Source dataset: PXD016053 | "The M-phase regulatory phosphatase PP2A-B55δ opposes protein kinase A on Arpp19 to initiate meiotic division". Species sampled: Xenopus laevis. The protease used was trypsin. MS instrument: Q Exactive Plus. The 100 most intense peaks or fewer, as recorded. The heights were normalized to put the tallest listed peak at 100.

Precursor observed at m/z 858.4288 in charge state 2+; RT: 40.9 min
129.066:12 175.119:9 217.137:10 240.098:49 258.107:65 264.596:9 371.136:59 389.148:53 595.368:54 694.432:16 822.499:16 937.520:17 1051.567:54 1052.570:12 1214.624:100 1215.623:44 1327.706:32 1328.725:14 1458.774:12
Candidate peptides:
- EQMIYNDQVGHLLR (confidence 0.99)
PTMs: none | Calculated mass: 1714.8461 Da | Mass error: -1.8 ppm | Bond coverage: 9 of 13 | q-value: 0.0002 | From protein: Glutathione synthetase (XELAEV_18043940mg, A0A974BXN4) | Position in protein: 437-450 | Taxon: Xenopus laevis | Measured neutral mass: 1714.843 Da | Stretches of unproven order: E1-Q2, G10-L13
Interpreted peaks: y1 +R = 175.119, y5 = 595.368, y6 +V = 694.432, y7 +Q = 822.499, y8 +D = 937.520, y9 +N = 1051.567, y10 +Y = 1214.624, y11 +I = 1327.706, y12 +M = 1458.774, b2 +EQ = 258.107, b3 +M = 389.148, b2-H2O = 240.098, b3-H2O = 371.136, y9 iso1 = 1052.570, y10 iso1 = 1215.623